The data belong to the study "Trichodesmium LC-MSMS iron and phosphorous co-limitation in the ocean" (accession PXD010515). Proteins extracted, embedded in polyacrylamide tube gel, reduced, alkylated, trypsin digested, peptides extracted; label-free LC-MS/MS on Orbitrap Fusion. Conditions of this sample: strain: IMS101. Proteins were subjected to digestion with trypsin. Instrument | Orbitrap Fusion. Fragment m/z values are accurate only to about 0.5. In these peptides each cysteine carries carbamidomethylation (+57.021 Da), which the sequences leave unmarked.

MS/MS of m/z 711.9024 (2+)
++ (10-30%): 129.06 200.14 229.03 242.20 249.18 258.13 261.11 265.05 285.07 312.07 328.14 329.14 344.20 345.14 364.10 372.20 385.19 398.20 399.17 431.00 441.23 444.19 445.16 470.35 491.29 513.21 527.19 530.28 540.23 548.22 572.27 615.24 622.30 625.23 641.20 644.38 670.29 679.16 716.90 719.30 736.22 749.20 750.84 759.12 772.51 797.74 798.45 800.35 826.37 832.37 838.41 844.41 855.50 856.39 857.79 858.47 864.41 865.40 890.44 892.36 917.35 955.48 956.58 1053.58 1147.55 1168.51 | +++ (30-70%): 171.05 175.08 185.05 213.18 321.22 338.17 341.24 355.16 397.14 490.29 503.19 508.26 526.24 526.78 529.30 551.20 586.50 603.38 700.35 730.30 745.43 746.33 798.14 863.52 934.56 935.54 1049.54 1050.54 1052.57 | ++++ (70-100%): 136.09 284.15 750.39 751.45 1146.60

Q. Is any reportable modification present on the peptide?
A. No, there is none to report.

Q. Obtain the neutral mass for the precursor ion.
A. 1421.790 Da, the result of (m/z minus 1.00728) times 2.

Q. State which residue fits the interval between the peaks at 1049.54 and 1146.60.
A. Taking the difference yields 97.06, in agreement with proline (P), residue mass 97.05.

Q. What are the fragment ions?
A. 136.09 is immonium Y, 175.08 is y1, 249.18 is a2, 258.13 is y2-H2O, 372.20 is y3-NH3, 490.29 is y4, 603.38 is y5, 750.39 is y6, 863.52 is y7, 864.41 is y7+i, 934.56 is y8, 1049.54 is y9, 1050.54 is y9+i, 1146.60 is y10

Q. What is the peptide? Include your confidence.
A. LYPDALFITITR
How sure: secure
Other possibilities: -

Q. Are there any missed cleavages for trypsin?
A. No, none.

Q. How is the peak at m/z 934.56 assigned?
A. m/z 934.56 is assigned as y8, that is, the last 8 residues (ALFITITR), charge 1+.

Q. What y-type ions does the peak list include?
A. y1, y4, y5, y6, y7, y8, y9 and y10.